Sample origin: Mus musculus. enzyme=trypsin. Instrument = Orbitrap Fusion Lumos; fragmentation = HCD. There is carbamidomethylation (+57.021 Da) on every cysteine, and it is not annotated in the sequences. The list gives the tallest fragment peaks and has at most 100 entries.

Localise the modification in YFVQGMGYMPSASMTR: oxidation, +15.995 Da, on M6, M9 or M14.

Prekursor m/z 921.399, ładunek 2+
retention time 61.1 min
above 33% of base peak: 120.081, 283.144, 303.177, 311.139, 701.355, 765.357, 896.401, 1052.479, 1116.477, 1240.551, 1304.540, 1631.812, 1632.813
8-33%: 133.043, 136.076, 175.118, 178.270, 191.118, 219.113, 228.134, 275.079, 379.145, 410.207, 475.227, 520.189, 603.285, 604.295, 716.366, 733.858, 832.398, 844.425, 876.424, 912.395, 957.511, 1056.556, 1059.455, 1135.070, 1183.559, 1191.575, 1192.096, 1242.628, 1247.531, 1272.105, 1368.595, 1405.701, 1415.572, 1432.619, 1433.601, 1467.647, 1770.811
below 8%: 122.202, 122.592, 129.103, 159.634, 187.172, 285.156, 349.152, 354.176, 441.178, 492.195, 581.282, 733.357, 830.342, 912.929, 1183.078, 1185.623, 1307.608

M14 carries the modification: YFVQGMGYMPSASM[+15.9949]TR. Take y5 at 581.282 and y7 at 765.357: this evidence fits M14 and not M9. y7 at 765.357, y8 at 896.401 and y10 at 1116.477 can be explained by M14 but not by M6.

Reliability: 99%
Annotation: imm. F 120.081, imm. Y 136.076, y1 175.118, VQ internal 228.134, a2 283.144, VQG internal 285.156, b2 311.139, b3 410.207, y5 581.282, y7-64 701.355, y7 765.357, y8-64 832.398, y8 896.401, p-18^2+ 912.395, y10-64 1052.479, y9 1059.455, y10 1116.477, y12-64 1240.551, y11 1247.531, y12 1304.540, y13-64 1368.595, y13-17 1415.572, y13 1432.619
Probable co-eluting peptide: FACNGTVIEHPEYGEVIQLQGDQR (3+, m/z 920.77): b2 219.113, y2 303.177, b3 379.145, y4 475.227, y5 603.285, y6 716.366, y7 844.425, y8 957.511, y10 1185.623, y12 1405.701, y14 1631.812